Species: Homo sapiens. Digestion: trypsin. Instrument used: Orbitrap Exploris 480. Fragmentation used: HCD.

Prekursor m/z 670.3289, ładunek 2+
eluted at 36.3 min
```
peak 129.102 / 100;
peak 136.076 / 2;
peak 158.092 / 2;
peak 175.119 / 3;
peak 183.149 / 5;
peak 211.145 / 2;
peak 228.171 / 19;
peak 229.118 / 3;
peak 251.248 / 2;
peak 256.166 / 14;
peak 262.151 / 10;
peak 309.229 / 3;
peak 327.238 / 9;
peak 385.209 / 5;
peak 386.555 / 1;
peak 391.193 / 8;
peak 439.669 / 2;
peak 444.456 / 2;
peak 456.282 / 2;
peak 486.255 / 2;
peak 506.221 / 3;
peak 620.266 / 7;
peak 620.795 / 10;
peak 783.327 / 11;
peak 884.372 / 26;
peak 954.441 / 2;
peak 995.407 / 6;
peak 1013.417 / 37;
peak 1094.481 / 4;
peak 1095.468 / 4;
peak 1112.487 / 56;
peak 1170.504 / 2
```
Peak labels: y_1 = 175.119, y_2 = 262.151, y_3 = 391.193, y_4 = 506.221, y_5 = 620.266, y_6 = 783.327, y_7 = 884.372, y_8 = 1013.417, y_9 = 1112.487, y_10++ = 620.795, b_2 = 228.171, b_3 = 327.238, b_4 = 456.282, y_1-NH3 = 158.092, y_8-H2O = 995.407, y_9-H2O = 1094.481, y_9-NH3 = 1095.468, b_2-NH3 = 211.145, b_3-H2O = 309.229, int VE = 229.118, imm(Y) = 136.076
Peptide call: VKVETYNDESR
Match probability: 99%
Modifications: none | Error: +1.3 ppm | Intensity explained: 62% | Cleavages seen: 10 of 10 | Protein's organism: Homo sapiens | Observed mass: 1338.643 Da